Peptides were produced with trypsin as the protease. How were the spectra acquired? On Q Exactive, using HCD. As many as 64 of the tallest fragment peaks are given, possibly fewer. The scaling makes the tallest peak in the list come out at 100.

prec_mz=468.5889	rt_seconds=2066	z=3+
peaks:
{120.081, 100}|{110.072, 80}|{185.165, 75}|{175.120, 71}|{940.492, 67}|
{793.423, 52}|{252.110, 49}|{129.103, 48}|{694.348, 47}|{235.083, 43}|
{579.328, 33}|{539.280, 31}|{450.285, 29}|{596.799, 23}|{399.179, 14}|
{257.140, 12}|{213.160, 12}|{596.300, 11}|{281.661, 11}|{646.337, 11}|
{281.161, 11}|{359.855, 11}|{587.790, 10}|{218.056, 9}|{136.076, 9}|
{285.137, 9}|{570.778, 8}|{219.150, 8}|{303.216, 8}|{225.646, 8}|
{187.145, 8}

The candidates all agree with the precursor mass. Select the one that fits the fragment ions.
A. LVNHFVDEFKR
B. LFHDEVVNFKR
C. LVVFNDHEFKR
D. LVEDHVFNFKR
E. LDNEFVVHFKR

A fits best. Matching b and y ions: 11 for A, 4 for B, 7 for C, 6 for D and 4 for E.

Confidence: 99%
Matched peaks: 110.072 immonium H, 120.081 immonium F, 175.120 y(1), 185.165 a(2), 213.160 b(2), 225.646 y(3)²⁺, 252.110 int. NH, 257.140 int. HF-CO, 281.161 y(4)-H2O²⁺, 285.137 int. HF, 303.216 y(2), 359.855 y(8)³⁺, 399.179 int. NHF, 450.285 y(3), 539.280 y(8)²⁺, 579.328 y(4), 587.790 y(9)-NH3²⁺, 596.300 y(9)²⁺, 694.348 y(5), 793.423 y(6), 940.492 y(7)